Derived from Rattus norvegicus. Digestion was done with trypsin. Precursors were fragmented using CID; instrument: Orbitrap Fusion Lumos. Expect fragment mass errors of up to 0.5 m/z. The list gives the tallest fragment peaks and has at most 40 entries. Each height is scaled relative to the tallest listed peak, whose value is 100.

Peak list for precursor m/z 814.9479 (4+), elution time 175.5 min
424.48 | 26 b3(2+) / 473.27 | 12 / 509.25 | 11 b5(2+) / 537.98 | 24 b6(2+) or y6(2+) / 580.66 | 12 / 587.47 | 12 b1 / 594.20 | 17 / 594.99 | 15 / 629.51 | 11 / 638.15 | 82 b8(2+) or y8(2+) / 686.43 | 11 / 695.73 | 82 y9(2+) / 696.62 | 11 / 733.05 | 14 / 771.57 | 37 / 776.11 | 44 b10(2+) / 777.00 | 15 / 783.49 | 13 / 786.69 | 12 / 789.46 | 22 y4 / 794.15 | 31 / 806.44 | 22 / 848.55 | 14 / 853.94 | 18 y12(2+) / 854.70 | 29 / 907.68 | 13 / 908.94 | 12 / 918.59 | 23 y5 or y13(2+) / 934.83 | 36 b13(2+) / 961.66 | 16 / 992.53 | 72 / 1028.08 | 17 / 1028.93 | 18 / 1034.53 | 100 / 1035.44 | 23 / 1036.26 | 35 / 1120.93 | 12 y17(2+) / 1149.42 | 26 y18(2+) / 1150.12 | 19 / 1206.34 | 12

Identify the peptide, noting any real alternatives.
* (tmt)-K(tmt)LFIGGLSFETTDDSLREHFEK(tmt) - very strong

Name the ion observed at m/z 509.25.
m/z: 509.25 | Ion: b5(2+) | Description: the first 5 residues (KLFIG), charge 2+

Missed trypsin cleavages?
2 skipped, after K1 and R17.

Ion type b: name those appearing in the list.
b1, b3, b5, b10 and b13.